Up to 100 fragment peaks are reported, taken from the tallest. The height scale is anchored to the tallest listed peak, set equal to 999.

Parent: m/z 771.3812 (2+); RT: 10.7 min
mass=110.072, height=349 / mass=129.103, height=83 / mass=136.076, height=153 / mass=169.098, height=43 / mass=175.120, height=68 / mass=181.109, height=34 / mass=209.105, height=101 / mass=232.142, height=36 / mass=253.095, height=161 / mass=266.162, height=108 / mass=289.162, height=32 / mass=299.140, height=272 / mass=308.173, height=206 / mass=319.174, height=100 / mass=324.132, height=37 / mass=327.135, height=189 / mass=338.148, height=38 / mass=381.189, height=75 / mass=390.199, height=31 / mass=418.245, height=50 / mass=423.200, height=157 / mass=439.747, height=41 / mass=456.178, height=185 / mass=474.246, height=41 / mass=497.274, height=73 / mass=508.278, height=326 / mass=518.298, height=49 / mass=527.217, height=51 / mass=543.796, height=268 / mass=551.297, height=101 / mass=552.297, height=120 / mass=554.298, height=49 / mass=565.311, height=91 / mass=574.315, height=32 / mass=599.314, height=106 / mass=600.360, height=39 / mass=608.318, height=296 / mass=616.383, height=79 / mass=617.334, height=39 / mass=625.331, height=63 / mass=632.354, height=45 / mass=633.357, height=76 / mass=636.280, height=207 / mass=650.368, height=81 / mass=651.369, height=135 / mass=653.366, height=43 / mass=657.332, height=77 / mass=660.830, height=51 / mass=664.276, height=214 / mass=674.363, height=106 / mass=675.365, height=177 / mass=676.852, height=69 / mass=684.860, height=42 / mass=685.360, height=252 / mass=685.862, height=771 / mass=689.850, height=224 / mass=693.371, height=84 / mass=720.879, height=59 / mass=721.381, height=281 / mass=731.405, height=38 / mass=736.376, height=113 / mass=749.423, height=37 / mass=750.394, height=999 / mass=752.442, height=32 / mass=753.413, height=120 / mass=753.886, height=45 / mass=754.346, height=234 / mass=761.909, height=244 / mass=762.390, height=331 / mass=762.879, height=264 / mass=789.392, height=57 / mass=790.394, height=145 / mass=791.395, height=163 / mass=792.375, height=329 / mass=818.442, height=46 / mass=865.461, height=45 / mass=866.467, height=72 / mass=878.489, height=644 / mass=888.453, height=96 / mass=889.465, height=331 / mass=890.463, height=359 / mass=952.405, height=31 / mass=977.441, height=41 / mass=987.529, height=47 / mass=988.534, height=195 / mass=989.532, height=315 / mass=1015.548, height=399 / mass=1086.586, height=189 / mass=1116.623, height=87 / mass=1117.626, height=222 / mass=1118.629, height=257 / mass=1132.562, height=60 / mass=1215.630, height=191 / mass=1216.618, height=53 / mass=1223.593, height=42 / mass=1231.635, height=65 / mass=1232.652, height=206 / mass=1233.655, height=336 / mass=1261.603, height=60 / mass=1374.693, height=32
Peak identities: 175.120 (y1 +R), 232.142 (y2 +G), 319.174 (y3 +S), 418.245 (y4 +V), 565.311 (y5 +F), 693.371 (y6 +Q), 750.394 (y7 +G), 878.489 (y8 +K), 439.747 (y8²⁺), 1015.548 (y9 +H), 508.278 (y9²⁺), 1086.586 (y10 +A), 543.796 (y10²⁺), 1215.630 (y11 +E), 608.318 (y11²⁺), 689.850 (y12²⁺ +Y), 327.135 (b2 +YY), 456.178 (b3 +E), 527.217 (b4 +A), 664.276 (b5 +H), 792.375 (b6 +K), 1223.593 (b10), 675.365 (y6-H2O), 599.314 (y11-H2O²⁺), 299.140 (a2), 636.280 (a5), 181.109 (internal-AH-CO), 209.105 (internal-AH), 266.162 (internal-HK), 338.148 (internal-EAH), 110.072 (imm(H)), 136.076 (imm(Y))
Best candidate: YYEAHKGQFVSGR (high)
Error: +3.6 ppm
Bonds covered: 12 of 12
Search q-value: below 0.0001
Source protein: Peptidyl-prolyl cis-trans isomerase domain protein (DVU_1901, Q72AT9)
Position in protein: 201-213
Taxon: Nitratidesulfovibrio vulgaris
Residues whose order the peaks leave open: none

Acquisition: Species listed for the study: Nitratidesulfovibrio vulgaris str. Hildenborough and Methanococcus maripaludis S2. Sample conditions: material: whole cells; medium: CCMA medium, anaerobic, 37 °C; time: stationary phase. The protease used was trypsin. Fragment spectra were generated by HCD and measured on Orbitrap Exploris 480.